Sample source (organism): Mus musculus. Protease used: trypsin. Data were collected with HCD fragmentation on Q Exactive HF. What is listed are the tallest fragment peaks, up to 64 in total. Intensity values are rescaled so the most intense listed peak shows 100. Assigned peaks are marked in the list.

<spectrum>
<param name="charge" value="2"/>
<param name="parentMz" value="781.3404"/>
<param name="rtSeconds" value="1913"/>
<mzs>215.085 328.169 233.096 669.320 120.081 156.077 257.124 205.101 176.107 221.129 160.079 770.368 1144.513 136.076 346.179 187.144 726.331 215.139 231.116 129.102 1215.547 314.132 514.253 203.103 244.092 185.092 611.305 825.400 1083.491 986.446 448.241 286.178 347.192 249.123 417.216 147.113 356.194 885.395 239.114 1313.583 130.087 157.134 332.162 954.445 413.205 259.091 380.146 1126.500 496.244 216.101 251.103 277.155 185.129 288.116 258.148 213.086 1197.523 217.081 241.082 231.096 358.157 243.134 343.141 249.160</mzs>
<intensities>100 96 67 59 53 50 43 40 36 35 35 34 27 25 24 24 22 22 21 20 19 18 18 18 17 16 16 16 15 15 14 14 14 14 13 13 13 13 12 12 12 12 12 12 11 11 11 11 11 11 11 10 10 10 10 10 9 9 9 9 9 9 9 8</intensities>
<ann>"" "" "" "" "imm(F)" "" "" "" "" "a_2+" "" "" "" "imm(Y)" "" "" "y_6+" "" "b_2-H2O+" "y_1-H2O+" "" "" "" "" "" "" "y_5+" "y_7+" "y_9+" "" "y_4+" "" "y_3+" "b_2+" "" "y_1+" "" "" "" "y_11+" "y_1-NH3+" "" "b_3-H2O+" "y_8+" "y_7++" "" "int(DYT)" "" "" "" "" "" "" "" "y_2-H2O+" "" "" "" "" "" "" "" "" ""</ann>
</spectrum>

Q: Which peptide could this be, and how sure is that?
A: FTTEEEVDYTAEK
Confidence: 90%
Other contenders: -

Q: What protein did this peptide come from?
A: Cysteine desulfurase (Nfs1, Q9Z1J3), residues 415 to 427; the same sequence is also encoded elsewhere (other genes: 1).

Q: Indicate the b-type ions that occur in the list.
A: b2.